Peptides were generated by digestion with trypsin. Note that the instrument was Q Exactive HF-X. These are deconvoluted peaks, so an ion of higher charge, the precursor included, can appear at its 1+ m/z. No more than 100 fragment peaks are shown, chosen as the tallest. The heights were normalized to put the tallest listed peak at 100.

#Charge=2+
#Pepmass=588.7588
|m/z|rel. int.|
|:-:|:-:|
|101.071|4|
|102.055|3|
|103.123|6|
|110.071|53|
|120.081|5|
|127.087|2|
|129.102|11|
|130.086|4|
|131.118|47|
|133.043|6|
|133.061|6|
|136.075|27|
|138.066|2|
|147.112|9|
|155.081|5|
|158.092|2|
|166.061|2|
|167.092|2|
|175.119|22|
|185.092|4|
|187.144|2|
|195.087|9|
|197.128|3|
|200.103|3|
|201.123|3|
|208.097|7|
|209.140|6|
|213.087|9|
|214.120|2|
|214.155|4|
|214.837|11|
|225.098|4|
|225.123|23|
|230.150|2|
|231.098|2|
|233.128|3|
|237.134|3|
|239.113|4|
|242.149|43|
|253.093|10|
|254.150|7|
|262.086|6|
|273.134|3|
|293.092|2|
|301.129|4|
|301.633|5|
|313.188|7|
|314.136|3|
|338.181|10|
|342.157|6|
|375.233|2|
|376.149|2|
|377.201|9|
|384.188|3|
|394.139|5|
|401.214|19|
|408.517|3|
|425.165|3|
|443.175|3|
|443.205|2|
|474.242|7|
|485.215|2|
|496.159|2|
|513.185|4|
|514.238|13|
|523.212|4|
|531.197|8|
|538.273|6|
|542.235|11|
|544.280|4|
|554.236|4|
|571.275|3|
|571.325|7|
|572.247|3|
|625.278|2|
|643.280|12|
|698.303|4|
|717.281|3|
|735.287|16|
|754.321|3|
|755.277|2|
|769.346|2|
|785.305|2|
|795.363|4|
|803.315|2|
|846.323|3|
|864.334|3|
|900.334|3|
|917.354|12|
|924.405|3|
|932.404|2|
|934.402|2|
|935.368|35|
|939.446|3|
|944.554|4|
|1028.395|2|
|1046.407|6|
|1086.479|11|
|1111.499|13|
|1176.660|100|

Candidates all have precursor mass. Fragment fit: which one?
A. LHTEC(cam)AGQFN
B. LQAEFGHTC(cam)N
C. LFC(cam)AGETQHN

Which one? B, LQAEFGHTC(cam)N.

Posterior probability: 99%
Interpreted peaks: Imm-H at 110.071, b2 at 242.149, y8 at 935.368, b2-NH3 at 225.123, y6 at 735.287, y8-H2O at 917.354, y4 at 531.197, b3 at 313.188, int. FGH at 342.157, y1 at 133.061, y9-NH3 at 1046.407, Imm-C(cam) at 133.043, y3 at 394.139, Imm-F at 120.081, a2 at 214.155, Imm-Q at 101.071, y9-H2O(2+) at 523.212, y4-H2O at 513.185, Imm-E at 102.055, y7 at 864.334, y6-H2O at 717.281, y7-H2O at 846.323, y2 at 293.092, int. FGHT at 443.205